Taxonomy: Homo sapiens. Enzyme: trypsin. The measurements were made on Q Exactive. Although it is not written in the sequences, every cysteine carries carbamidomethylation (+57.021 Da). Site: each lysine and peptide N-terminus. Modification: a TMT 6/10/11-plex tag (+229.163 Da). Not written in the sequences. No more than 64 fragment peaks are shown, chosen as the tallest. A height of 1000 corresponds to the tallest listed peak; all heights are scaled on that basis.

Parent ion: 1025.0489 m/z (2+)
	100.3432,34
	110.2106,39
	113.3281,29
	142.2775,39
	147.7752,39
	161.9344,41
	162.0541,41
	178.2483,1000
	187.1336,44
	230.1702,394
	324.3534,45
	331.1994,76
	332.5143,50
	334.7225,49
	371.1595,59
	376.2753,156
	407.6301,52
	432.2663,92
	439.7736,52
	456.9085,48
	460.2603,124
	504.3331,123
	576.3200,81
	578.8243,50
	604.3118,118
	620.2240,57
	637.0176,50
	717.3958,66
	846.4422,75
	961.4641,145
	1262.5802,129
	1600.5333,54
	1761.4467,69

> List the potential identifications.
TEGSLEDWDIAVQK (confidence 99%)

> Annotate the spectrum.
{"tag ion": 230.1702, "y1": 376.2753, "b7": 961.4641, "b9": 1262.5802, "b2": 460.2603, "y2": 504.3331, "b4": 604.3118, "a2": 432.2663, "a4": 576.3200, "b6": 846.4422, "b5": 717.3958}

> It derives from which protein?
Spliceosome associated factor 3, U4/U6 recycling protein (SART3, Q15020), residues 555 to 568.

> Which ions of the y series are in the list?
y1 and y2.

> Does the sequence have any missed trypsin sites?
Missed sites: 0.